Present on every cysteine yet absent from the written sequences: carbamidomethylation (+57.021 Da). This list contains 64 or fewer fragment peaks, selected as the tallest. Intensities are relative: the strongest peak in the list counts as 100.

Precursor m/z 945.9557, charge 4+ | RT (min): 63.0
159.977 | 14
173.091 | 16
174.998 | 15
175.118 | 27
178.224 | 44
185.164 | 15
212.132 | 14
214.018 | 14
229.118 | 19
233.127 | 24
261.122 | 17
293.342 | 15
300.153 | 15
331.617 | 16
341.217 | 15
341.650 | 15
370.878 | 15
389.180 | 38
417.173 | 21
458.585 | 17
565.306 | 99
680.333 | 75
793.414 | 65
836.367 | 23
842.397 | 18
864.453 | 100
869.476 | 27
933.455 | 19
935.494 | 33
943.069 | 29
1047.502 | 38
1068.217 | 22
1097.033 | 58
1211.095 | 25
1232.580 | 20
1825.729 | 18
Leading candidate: VAIAESQGLMCAEEVVTERPMPGFDQAAIDGYAVR, 0.90
Theoretical neutral mass: 3779.7957 Da; Error: -0.5 ppm; Backbone bonds with an ion: 10 of 34; Protein match: Molybdopterin molybdenumtransferase (moeA1, I7GE74); Precursor neutral mass: 3779.794 Da
Peak annotations: y8 at 864.453; y5 at 565.306; y6 at 680.333; y7 at 793.414; y20++ at 1097.033; y19++ at 1047.502; y9 at 935.494; b9 at 869.476; y1 at 175.118; y22++ at 1211.095; int. PGFD at 417.173; int. EV at 229.118; int. AID at 300.153

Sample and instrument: The sample derives from Mycolicibacterium smegmatis. Recorded for this sample: material: cells; genotype: ApeB-FLAG; treatment: anhydrotetracycline induction; dose: 10 ng/mL anhydrotetracycline; time: stationary phase (24 h); medium: Middlebrook 7H9 with 0.2% glycerol and 0.05% Tween 80; extract: anti-FLAG immunoprecipitation eluate. Enzyme used for proteolysis: trypsin. Instrument: Orbitrap Fusion Lumos; fragmentation: HCD.